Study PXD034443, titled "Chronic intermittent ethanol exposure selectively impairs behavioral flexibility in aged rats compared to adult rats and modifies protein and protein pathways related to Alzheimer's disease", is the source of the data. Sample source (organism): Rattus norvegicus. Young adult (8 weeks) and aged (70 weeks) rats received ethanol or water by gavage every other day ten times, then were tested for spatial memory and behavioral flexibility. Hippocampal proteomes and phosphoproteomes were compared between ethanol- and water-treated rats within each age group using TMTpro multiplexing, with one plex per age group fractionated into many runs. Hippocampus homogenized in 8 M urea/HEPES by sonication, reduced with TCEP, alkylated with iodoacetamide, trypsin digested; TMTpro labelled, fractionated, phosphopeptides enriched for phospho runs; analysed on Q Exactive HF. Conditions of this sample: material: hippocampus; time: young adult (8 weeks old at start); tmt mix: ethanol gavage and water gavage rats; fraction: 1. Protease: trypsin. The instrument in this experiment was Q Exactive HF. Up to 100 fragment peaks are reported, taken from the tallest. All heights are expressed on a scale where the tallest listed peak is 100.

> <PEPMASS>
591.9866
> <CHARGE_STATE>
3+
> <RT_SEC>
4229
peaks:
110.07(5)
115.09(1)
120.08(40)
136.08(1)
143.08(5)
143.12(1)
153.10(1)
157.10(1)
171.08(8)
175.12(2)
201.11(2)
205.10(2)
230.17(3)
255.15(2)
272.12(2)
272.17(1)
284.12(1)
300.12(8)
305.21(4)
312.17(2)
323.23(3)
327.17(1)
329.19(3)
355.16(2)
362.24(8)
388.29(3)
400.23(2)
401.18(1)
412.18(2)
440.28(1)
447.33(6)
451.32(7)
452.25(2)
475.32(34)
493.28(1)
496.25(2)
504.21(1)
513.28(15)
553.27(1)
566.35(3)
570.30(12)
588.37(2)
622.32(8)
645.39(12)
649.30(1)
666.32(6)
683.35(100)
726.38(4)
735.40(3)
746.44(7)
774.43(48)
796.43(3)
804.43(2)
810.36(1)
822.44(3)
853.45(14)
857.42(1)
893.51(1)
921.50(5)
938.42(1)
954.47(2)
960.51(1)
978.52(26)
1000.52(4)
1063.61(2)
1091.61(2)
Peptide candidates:
1. (tmtpro)-GLP(ox)GEFGLP(ox)GP(ox)AGPR	likely
Labelled peaks: 120.08 (imm F) | 143.08 (int P(ox)G-CO) | 171.08 (int P(ox)G) | 175.12 (y1) | 205.10 (int FG) | 255.15 (y2-NH3) | 272.17 (y2) | 284.12 (int P(ox)GP(ox)) | 300.12 (int P(ox)GE) | 305.21 (tag ion) | 312.17 (y3-NH3) | 329.19 (y3) | 355.16 (int P(ox)GP(ox)A) | 362.24 (b1) | 400.23 (y4) | 412.18 (int P(ox)GP(ox)AG) | 447.33 (a2) | 475.32 (b2) | 496.25 (y5-NH3) | 504.21 (int P(ox)GEFG) | 513.28 (y5) | 553.27 (y6-NH3) | 570.30 (y6) | 645.39 (b4) | 666.32 (y7-NH3) | 683.35 (y7) | 746.44 (a5) | 774.43 (b5) | 796.43 (y8) | 853.45 (y9) | 893.51 (a6) | 921.50 (b6) | 960.51 (b7-H2O) | 978.52 (b7) | 1000.52 (y10) | 1063.61 (a8) | 1091.61 (b8)